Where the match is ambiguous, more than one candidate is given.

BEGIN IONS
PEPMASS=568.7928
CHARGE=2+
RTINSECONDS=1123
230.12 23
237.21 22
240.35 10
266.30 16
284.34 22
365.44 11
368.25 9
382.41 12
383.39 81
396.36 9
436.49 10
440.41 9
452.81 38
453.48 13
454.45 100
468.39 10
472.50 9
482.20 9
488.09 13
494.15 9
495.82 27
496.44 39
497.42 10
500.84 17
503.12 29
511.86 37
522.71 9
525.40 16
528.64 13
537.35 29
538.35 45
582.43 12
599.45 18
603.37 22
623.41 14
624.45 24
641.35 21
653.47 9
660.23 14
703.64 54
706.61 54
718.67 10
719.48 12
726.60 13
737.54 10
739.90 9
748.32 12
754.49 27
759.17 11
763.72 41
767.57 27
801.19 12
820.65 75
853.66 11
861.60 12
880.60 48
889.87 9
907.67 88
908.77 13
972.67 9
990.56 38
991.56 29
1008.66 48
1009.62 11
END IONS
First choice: (+57.02)-GDSGGPLIVHK
How sure: likely, 80%
Other possibilities: another sequence or form (unlikely, 20%)
Precursor neutral mass: 1135.571 Da
Assignments:
454.45: y9++
907.67: y9
383.39: y3
820.65: y8
706.61: y6
763.72: y7
496.44: y4
990.56: b10
511.86: y10++
991.56: b10 13C
754.49: b8
230.12: b2
284.34: y2
641.35: b7
266.30: y2-H2O
623.41: b7-H2O
908.77: y9 13C
382.41: y7++
853.66: b9
497.42: y4 13C
972.67: b10-H2O

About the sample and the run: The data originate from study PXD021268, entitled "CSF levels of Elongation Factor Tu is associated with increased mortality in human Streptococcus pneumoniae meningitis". Sample from Homo sapiens. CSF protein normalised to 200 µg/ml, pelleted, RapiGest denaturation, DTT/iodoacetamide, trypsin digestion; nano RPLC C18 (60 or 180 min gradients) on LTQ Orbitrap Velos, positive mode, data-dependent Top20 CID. Recorded for this sample: material: cerebrospinal fluid; clinical group: pneumococcal meningitis; time: hospital admission, before antibiotics. Protease used: trypsin. MS/MS fragmentation: CID. Low-resolution MS/MS; allow 0.5 m/z on fragment masses.